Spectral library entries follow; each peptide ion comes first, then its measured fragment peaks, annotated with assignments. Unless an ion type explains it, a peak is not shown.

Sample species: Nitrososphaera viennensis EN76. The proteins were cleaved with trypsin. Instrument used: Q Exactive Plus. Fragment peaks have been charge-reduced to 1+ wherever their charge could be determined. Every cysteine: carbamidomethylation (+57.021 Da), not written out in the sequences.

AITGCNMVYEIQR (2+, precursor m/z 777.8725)
133.0432 [16] C(cam) immonium
157.1336 [85] a2
159.0766 [4] int TG
175.1192 [26] y1
185.1285 [57] b2
187.1436 [2] int IT-CO
197.1282 [1] int IT-H2O
215.1391 [2] int IT
218.0601 [1] int GC
242.1501 [2] int IQ
275.0810 [4] int CN
286.1503 [5] y2-NH3
286.1763 [9] b3
303.1775 [23] y2
319.1062 [10] int TGC
325.1869 [3] b4-H2O
332.1027 [2] int GCN
406.1228 [8] int CNM
416.2617 [25] y3
433.1500 [5] int TGCN
463.1454 [1] int GCNM
545.3047 [25] y4
677.2969 [2] y11-NH3^2+
708.3672 [100] y5
807.4366 [73] y6
938.4780 [32] y7
1035.4938 [1] y8-NH3
1052.5204 [53] y8
1212.5477 [22] y9
1269.5736 [37] y10
1370.6226 [46] y11
ID confidence: high, 99%

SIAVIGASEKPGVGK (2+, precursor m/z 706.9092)
129.1023 [7] y1-H2O
143.1178 [7] int AV-CO
171.1126 [5] int AV
173.1285 [21] a2
201.1233 [40] b2
204.1351 [6] y2
272.1605 [100] b3
343.2345 [15] a4
371.2284 [42] b4
457.2767 [36] y5
484.3112 [3] b5
801.4420 [5] y8
929.5035 [68] y10
1042.5898 [47] y11
ID confidence: high, 99%

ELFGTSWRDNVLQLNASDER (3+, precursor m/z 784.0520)
175.1184 [16] y1
214.1559 [2] int LQ-CO
215.1392 [100] a2
225.1235 [9] b2-H2O
228.1337 [2] int LN
242.1500 [12] int LQ
243.1341 [42] b2
304.1617 [82] y2
372.1904 [9] b3-H2O
390.2032 [4] b3
419.1883 [2] y3
506.2214 [15] y4
530.2605 [4] b5-H2O
577.2579 [25] y5
644.3123 [3] b11-H2O^2+
644.8018 [3] b11-NH3^2+
674.2766 [3] y6-NH3
691.3003 [73] y6
787.3589 [2] y7-NH3
804.3825 [69] y7
858.4186 [5] y14^2+
901.9426 [13] y15^2+
914.4339 [3] y8-H2O
915.4211 [12] y8-NH3
932.4464 [64] y8
1045.5208 [37] y9
1188.5371 [9] b10-H2O
1206.5509 [7] b10
1277.6252 [2] a11
1287.6178 [19] b11-H2O
1305.6246 [19] b11
1418.7094 [9] b12
1546.7795 [2] b13
1960.9458 [51] y17
2108.0132 [78] y18
ID confidence: high, 99%